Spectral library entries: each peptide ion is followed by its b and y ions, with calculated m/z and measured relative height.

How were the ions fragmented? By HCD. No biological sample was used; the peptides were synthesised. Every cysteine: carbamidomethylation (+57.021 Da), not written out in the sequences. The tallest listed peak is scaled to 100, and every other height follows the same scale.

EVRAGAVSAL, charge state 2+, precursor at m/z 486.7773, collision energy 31
132.102 77 y1
203.139 52 y2
229.118 3 b2
290.171 6 y3
385.219 8 b3
385.711 10 b8^2
421.230 6 b9^2
584.315 54 b6
683.383 76 b7
744.436 6 y8
770.416 100 b8
841.453 92 b9

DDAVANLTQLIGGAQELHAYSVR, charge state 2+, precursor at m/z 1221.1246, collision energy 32
175.119 15 y1
302.098 24 b3
361.219 12 y3
401.167 18 b4
472.204 5 b5
524.283 6 y4
586.247 5 b6
595.320 18 y5
644.326 4 y12^2
699.331 21 b7
732.379 24 y6
800.378 7 b8
845.463 6 y7
928.437 5 b9
974.505 12 y8
985.526 6 y18^2
1041.521 14 b10
1102.564 7 y9
1106.098 5 y21^2
1173.601 5 y10
1230.623 23 y11
1287.644 100 y12
1400.728 48 y13
1513.812 21 y14
1641.871 7 y15
1742.918 12 y16

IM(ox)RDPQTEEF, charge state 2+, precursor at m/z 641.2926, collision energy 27
166.086 47 y1
261.127 6 b2
295.129 27 y2
379.187 19 b6^2
417.228 12 b3
424.171 9 y3
429.711 32 b7^2
494.232 67 b8^2
525.219 9 y4
532.255 47 b4
558.753 81 b9^2
629.308 4 b5
750.330 15 y6
757.366 88 b6
858.414 47 b7
865.357 2 y7
987.456 100 b8
1021.458 19 y8
1116.499 37 b9
1168.494 7 y9

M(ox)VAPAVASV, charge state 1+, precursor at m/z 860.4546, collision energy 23
247.111 7 b2
318.148 24 b3
375.224 1 y4
415.201 3 b4
486.238 20 b5
543.314 100 y6
585.307 55 b6
614.351 23 y7
656.344 43 b7
743.376 13 b8

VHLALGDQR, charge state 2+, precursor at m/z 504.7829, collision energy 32
175.119 51 y1
237.135 93 b2
267.674 6 b5^2
294.659 7 y5^2
303.178 69 y2
330.177 4 y6^2
350.219 37 b3
353.698 2 b7^2
386.719 11 y7^2
418.204 19 y3
421.256 12 b4
455.249 47 y8^2
475.226 30 y4
588.310 32 y5
659.347 66 y6
706.388 10 b7
772.431 100 y7
909.490 3 y8

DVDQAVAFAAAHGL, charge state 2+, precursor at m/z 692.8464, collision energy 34
132.102 9 y1
215.103 59 b2
326.182 100 y3
330.130 23 b3
379.203 4 y8^2
397.219 28 y4
458.188 18 b4
468.257 27 y5
529.225 49 b5
539.294 36 y6
628.294 4 b6
686.362 42 y7
757.399 90 y8
856.468 54 y9
927.505 34 y10
1055.563 6 y11
1170.590 15 y12

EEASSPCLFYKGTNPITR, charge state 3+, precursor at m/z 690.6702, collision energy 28
175.119 4 y1
243.655 2 y4^2
259.092 16 b2
276.167 2 y2
330.130 2 b3
443.759 6 y8^2
486.303 11 y4
525.291 6 y9^2
598.825 8 y10^2
600.346 4 y5
655.367 10 y11^2
701.394 4 y6
735.382 13 y12^2
758.416 24 y7
783.909 100 y13^2
827.424 37 y14^2
870.941 34 y15^2
886.510 9 y8
906.459 36 y16^2
970.980 2 y17^2
1049.574 10 y9
1196.642 8 y10
1309.726 3 y11
1469.757 1 y12

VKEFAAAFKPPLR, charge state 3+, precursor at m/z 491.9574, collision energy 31
175.119 17 y1
228.171 11 b2
241.658 20 y4^2
305.705 3 y5^2
357.213 6 b3
385.256 10 y3
414.758 5 y7^2
450.277 8 y8^2
482.309 100 y4
485.795 12 y9^2
504.282 2 b4
559.329 24 y10^2
575.319 3 b5
610.404 15 y5
623.851 77 y11^2
646.356 4 b6
687.898 23 y12^2
757.472 15 y6
828.509 11 y7
864.461 7 b8
899.546 6 y8
970.583 7 y9

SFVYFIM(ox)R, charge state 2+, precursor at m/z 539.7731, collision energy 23
175.119 2 y1
235.108 79 b2
322.154 4 y2
334.176 38 b3
373.189 3 y5^2
422.723 24 y6^2
435.238 14 y3
496.257 3 y7^2
497.239 6 b4
582.307 43 y4
644.308 2 b5
745.370 100 y5
844.439 64 y6

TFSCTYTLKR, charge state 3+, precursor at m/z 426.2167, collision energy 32
175.119 49 y1
249.123 15 b2
259.176 4 y4^2
303.214 19 y2
340.708 6 y5^2
391.232 13 y6^2
416.298 28 y3
471.247 28 y7^2
514.763 40 y8^2
517.346 68 y4
588.298 4 y9^2
680.409 68 y5
781.457 100 y6
941.487 11 y7
1028.519 6 y8

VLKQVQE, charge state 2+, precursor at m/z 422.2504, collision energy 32
148.060 48 y1
213.160 26 b2
276.119 17 y2
341.255 9 b3
375.187 9 y3
469.313 63 b4
503.246 9 y4
568.382 23 b5
631.341 100 y5
696.440 2 b6
744.425 37 y6

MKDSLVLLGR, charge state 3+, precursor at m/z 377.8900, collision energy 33
173.116 2 y3^2
175.119 28 y1
229.658 2 y4^2
232.140 45 y2
260.143 6 b2
345.224 94 y3
375.170 9 b3
458.309 100 y4
462.202 4 b4
557.377 14 y5
575.286 16 b5
674.354 7 b6
787.438 1 b7